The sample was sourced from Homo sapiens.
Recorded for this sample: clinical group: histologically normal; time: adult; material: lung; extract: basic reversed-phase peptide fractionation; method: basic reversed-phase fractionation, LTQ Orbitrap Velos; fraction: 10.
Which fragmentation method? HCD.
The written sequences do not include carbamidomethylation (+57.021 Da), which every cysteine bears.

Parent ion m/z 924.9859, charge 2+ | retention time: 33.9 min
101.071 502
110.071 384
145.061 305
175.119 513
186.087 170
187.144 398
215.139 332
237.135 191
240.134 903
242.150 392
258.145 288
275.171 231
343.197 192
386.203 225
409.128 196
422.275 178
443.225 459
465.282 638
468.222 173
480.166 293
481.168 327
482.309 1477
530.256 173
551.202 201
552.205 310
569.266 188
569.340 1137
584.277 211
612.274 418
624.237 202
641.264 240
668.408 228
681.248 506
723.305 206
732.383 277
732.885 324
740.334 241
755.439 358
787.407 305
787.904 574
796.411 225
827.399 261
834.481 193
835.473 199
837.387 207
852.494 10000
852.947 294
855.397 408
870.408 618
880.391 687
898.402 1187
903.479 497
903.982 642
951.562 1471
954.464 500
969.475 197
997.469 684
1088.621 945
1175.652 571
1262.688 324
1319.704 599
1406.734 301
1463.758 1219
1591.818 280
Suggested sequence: [Carbamyl]-TIQGSGSSHVPSVSPPIR (confidence 99%)
Formula: C78H129N25O27
Precursor error: +4.5 ppm
Intensity explained: 80%
Cleavages seen: 15 of 17
From protein: Basement membrane-specific heparan sulfate proteoglycan core protein (HSPG2, P98160)
Taxon: Homo sapiens
Measured neutral mass: 1847.957 Da
Order taken from the database: P15-I17
Labelled peaks: 175.119: y1, 482.309: y4, 569.340: y5, 668.408: y6, 755.439: y7, 852.494: y8, 951.562: y9, 1088.621: y10, 1175.652: y11, 1262.688: y12, 1319.704: y13, 1406.734: y14, 1463.758: y15, 732.383: y15++, 1591.818: y16, 796.411: y16++, 852.947: y17++, 145.061: b1, 258.145: b2, 386.203: b3, 443.225: b4, 530.256: b5, 898.402: b9, 997.469: b10, 465.282: y4-NH3, 834.481: y8-H2O, 835.473: y8-NH3, 787.407: y16-H2O++, 787.904: y16-NH3++, 240.134: b2-H2O, 569.266: b6-H2O, 880.391: b9-H2O, 870.408: a9, 969.475: a10, 186.087: internal QG, 237.135: internal HV, 242.150: internal IQ, 101.071: immonium Q, 110.071: immonium H, 732.885: y15++ iso1